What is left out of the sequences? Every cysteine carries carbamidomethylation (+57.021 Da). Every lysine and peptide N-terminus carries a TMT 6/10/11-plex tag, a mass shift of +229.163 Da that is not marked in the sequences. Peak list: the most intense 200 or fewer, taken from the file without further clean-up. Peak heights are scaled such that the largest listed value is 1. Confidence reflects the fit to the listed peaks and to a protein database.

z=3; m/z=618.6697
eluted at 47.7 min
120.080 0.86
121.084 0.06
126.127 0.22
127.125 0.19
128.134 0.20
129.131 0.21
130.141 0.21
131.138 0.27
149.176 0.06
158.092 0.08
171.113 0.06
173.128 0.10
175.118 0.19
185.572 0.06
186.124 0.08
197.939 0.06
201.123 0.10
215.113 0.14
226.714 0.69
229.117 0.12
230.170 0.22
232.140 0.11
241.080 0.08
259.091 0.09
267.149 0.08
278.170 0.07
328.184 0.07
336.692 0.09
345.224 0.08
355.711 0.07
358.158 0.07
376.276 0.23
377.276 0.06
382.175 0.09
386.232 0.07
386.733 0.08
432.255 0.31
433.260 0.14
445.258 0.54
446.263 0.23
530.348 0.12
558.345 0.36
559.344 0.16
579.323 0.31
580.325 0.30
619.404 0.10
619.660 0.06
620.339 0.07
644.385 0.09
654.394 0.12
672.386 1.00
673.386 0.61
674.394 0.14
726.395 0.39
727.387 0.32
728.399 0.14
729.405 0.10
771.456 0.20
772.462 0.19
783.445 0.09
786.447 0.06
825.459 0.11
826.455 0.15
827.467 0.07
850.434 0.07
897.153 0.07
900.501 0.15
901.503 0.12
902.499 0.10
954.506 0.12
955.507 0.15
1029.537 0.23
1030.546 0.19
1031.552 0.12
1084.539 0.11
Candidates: {"TNLNVEEVFFSIGR": 0.99}
Modified residues: only the fixed ones
Chemical formula: C81[13C]4H133N20[15N]O25
Calculated monoisotopic mass: 1852.9886 Da
Precursor mass error: -0.7 ppm
Intensity explained: 76%
Cleavages seen: 12 of 13
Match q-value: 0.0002
Species: Arabidopsis thaliana
Order taken from the database: T1-N2
Interpreted peaks: 175.118 y1 | 232.140 y2 | 345.224 y3 | 432.255 y4 | 579.323 y5 | 726.395 y6 | 825.459 y7 | 954.506 y8 | 445.258 b2 | 558.345 b3 | 672.386 b4 | 771.456 b5 | 900.501 b6 | 1029.537 b7 | 158.092 y1-NH3 | 215.113 y2-NH3 | 530.348 a3 | 644.385 a4 | 171.113 int. IG | 173.128 int. SI-CO | 201.123 int. SI | 229.117 int. VE | 241.080 int. EE-H2O | 259.091 int. EE | 358.158 int. VEE | 382.175 int. FFS | 120.080 imm. F | 230.170 intact tag | 126.127 tag reporter | 127.125 tag reporter | 128.134 tag reporter | 129.131 tag reporter | 130.141 tag reporter | 131.138 tag reporter | 121.084 imm. F M+1 | 433.260 y4 M+1 | 446.263 b2 M+1 | 559.344 b3 M+1 | 673.386 b4 M+1 | 674.394 b4 M+2 | 727.387 y6 M+1 | 728.399 y6 M+2 | 729.405 y6 M+3 | 772.462 b5 M+1 | 901.503 b6 M+1 | 902.499 b6 M+2 | 1030.546 b7 M+1 | 1031.552 b7 M+2

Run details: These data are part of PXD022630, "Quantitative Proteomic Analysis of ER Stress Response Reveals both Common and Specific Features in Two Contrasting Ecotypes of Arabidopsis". Derived from Arabidopsis thaliana. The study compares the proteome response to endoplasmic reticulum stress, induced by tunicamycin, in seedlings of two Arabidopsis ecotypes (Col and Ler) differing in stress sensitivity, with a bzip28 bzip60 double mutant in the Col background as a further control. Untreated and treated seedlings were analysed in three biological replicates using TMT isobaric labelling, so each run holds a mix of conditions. Recorded for this sample: material: whole seedlings. The protein sample was treated with trypsin for digestion. Acquisition details: instrument Q Exactive, fragmentation HCD.